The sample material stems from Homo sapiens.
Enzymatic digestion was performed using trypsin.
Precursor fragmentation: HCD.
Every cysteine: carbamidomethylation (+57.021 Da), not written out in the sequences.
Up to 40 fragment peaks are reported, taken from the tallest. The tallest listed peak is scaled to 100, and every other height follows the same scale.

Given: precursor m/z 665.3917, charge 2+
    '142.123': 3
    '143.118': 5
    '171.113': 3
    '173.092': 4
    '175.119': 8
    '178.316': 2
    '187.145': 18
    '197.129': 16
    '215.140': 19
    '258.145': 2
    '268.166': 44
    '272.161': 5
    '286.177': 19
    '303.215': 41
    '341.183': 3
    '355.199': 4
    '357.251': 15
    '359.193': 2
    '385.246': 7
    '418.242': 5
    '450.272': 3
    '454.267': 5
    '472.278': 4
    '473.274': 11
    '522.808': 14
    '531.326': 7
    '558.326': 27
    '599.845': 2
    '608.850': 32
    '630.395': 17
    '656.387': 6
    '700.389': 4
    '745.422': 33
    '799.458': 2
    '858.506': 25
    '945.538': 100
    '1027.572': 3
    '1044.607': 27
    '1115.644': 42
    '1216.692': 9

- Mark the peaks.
  175.12	y1 +R
303.22	y2 +K
418.24	y3 +D
531.33	y4 +L
630.40	y5 +V
745.42	y6 +D
858.51	y7 +L
945.54	y8 +S
473.27	y8(2+)
1044.61	y9 +V
522.81	y9(2+)
1115.64	y10 +A
558.33	y10(2+)
1216.69	y11 +T
608.85	y11(2+)
215.14	b2 +IT
286.18	b3 +A
385.25	b4 +V
472.28	b5 +S
700.39	b7 +LD
799.46	b8 +V
1027.57	b10 +LD
599.85	y11-H2O(2+)
197.13	b2-H2O
268.17	b3-H2O
454.27	b5-H2O
187.15	a2
357.25	a4
656.39	precursor-H2O(2+)
143.12	int AV-CO
171.11	int AV
173.09	int TA
258.15	int AVS
272.16	int TAV
359.19	int TAVS

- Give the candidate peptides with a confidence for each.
  ITAVSLDVLDKR
Estimated probability: 99%

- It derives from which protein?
  Pro-epidermal growth factor (EGF, P01133), residues 202 to 213.